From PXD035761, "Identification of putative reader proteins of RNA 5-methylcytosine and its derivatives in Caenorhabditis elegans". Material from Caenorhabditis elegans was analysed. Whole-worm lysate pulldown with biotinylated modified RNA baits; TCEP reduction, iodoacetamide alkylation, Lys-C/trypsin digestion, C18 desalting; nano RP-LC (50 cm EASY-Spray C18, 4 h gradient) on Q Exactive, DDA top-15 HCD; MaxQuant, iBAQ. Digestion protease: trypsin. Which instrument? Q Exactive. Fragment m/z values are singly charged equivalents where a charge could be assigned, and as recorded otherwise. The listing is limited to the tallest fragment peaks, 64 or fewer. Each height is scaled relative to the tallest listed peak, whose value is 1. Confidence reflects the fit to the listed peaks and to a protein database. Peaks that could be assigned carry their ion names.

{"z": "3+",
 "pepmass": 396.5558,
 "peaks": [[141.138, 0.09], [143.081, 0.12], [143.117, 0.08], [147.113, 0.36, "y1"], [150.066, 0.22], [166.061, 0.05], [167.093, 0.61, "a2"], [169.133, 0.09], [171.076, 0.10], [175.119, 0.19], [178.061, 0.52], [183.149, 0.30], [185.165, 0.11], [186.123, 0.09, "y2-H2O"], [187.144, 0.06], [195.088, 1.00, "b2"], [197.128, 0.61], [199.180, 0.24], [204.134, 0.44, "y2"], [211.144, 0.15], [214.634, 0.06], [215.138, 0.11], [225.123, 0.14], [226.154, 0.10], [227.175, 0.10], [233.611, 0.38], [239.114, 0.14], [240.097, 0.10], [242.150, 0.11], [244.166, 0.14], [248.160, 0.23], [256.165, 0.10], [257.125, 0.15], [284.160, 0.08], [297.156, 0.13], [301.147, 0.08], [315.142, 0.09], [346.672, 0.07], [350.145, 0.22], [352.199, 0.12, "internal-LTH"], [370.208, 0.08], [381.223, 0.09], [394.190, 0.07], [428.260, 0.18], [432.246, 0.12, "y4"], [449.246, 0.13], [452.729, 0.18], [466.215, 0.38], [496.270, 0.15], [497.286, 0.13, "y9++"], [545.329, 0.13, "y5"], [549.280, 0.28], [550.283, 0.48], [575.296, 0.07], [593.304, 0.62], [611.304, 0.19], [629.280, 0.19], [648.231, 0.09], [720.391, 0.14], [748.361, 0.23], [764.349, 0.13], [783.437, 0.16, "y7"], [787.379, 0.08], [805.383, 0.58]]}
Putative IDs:
  GHPLTHILN(deam)GK (confidence 98%)
Chemical formula: C53H86N16O15
Monoisotopic mass: 1186.6459 Da
Precursor error: -0.2 ppm
Matched intensity: 24%
Bond coverage: 6 of 10
Protein: Multifunctional protein pyr-1 (pyr-1, Q18990)
Taxon: Caenorhabditis elegans
Stretches of unproven order: G1-H2, P3-L4, T5-H6, L8-N9